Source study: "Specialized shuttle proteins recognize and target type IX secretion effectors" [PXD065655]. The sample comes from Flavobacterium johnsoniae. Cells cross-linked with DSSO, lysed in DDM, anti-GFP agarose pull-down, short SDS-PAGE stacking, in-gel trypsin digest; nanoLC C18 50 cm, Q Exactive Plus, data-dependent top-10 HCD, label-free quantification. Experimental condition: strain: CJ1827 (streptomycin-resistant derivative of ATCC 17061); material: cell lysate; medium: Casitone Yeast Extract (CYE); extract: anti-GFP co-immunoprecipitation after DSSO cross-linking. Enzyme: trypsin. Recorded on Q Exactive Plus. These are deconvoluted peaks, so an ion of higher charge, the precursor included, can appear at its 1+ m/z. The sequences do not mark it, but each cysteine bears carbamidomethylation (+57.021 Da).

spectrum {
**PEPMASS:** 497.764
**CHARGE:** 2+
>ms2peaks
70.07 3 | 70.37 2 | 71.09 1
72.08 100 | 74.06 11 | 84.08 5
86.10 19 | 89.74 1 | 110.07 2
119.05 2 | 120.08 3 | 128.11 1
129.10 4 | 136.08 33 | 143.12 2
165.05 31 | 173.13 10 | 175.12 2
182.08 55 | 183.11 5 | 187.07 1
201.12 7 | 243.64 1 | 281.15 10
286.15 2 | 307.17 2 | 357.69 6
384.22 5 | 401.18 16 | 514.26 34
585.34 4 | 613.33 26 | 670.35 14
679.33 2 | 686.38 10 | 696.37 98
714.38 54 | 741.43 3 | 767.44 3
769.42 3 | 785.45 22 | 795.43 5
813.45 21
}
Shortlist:
#1 REDIVTVY (very strong, 99%)
Calculated monoisotopic mass: 993.5131 Da
Bond coverage: 6 of 7
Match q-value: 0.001
Protein match: Sugar transporter (BKM63_03100, A0A1J7BX49)
Protein positions: 473-480
Species: Flavobacterium johnsoniae
Cleavage: one end was not made by the enzyme
Order not fixed by the main ion series: R1-E2
Annotated peaks:
Imm-V	72.08
Imm-T	74.06
Imm-L/I	86.10
Imm-Y	136.08
int VT-CO	173.13
y1	182.08
int VT-H2O	183.11
int VT	201.12
y2	281.15
b2	286.15
b5^2+	307.17
b6^2+	357.69
b3	401.18
b4	514.26
a5	585.34
b5	613.33
a6	686.38
b6-H2O	696.37
b6	714.38
a7	785.45
b7-H2O	795.43
b7	813.45